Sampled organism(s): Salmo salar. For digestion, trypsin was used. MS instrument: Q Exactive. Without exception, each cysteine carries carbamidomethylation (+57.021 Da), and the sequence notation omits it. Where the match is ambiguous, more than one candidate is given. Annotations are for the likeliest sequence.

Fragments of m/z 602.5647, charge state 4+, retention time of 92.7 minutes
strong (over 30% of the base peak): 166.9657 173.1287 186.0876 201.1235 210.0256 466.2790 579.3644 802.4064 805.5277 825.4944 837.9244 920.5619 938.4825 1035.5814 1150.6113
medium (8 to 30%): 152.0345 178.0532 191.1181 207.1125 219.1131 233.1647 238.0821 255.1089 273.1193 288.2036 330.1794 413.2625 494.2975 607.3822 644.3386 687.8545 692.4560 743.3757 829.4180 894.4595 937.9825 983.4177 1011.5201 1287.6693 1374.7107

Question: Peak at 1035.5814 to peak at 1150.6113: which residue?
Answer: Observed 115.0299, residue mass 115.0269, matched to aspartate (D).

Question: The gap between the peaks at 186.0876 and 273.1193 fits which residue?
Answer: Between the peaks lies a gap of 87.0317, matching serine (S), for which the residue mass is 87.0320.

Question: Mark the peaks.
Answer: 466.2790: y3 | 579.3644: y4 | 692.4560: y5 | 805.5277: y6 | 920.5619: y7 | 1035.5814: y8 | 1150.6113: y9 | 1287.6693: y10 | 644.3386: y10²⁺ | 1374.7107: y11 | 687.8545: y11²⁺ | 802.4064: y13²⁺ | 837.9244: y14²⁺ | 894.4595: y15²⁺ | 937.9825: y16²⁺ | 1011.5201: y17²⁺ | 186.0876: b2 | 273.1193: b3 | 743.3757: y12-NH3²⁺ | 829.4180: y14-NH3²⁺ | 255.1089: b3-H2O | 173.1287: internal-SL-CO | 201.1235: internal-SL | 938.4825: y16²⁺ M+1

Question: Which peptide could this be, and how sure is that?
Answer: GQSLFSLATQSHDN(deam)DLLLYKR
Probability: 99%
Alternative assignments: none close